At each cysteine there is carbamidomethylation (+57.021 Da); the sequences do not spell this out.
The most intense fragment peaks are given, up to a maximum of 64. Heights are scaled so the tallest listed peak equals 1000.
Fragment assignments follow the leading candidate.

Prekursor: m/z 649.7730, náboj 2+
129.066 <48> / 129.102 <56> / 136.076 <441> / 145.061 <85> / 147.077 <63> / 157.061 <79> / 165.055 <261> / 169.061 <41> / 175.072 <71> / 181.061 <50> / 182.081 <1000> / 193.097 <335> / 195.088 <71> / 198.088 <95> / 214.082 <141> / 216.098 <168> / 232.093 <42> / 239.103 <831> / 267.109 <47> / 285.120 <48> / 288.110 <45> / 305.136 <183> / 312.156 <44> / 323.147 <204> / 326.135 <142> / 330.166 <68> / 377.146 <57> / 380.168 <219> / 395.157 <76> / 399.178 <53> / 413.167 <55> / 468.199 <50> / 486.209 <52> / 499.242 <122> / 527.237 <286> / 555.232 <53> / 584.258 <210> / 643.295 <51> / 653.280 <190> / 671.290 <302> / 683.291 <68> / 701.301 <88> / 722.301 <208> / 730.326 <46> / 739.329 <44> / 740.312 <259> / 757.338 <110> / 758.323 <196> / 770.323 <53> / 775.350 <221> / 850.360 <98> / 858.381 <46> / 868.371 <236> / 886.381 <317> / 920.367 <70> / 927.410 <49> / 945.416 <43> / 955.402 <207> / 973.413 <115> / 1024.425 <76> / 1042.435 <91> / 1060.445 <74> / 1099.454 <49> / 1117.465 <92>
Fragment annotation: 136.076 (imm. Y), 145.061 (internal GS), 147.077 (internal SS-CO), 157.061 (internal SS-H2O), 169.061 (b2-NH3), 175.072 (internal SS), 182.081 (y1), 195.088 (internal HG), 198.088 (internal SQ-H2O), 214.082 (internal GSS-H2O), 216.098 (internal SQ), 232.093 (internal GSS), 239.103 (y2), 305.136 (b3-H2O), 323.147 (b3), 326.135 (y3), 380.168 (b4), 395.157 (y4-H2O), 399.178 (internal HGFG), 413.167 (y4), 499.242 (a5), 527.237 (b5), 584.258 (b6), 643.295 (a7), 653.280 (b7-H2O), 671.290 (b7), 730.326 (a8), 740.312 (b8-H2O), 758.323 (b8), 858.381 (a9), 868.371 (b9-H2O), 886.381 (b9), 945.416 (a10), 955.402 (b10-H2O), 973.413 (b10), 1042.435 (b11-H2O), 1060.445 (b11), 1099.454 (b12-H2O), 1117.465 (b12)
Likeliest peptide: GQHGFGSSQSSGY - 99%
Formula: C54H75N17O21
Matched intensity: 75%
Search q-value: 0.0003

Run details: The biological material was derived from Caenorhabditis elegans. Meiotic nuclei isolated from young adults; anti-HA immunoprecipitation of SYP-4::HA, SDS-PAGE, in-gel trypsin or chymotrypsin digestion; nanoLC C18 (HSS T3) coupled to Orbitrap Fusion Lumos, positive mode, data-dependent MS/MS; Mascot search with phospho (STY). Recorded for this sample: strain: syp-4::ha(ie29); gfp::cosa-1(meIs8); genotype: HA-tagged SYP-4, GFP-tagged COSA-1; material: meiotic nuclei from germline; time: young adult (48 hours after L1); medium: peptone-enriched nematode growth medium with E. coli OP50; treatment: bait: anti-HA antibody (SYP-4::HA); extract: anti-HA immunoprecipitation, in-gel digestion. Enzymatic digestion was performed using chymotrypsin.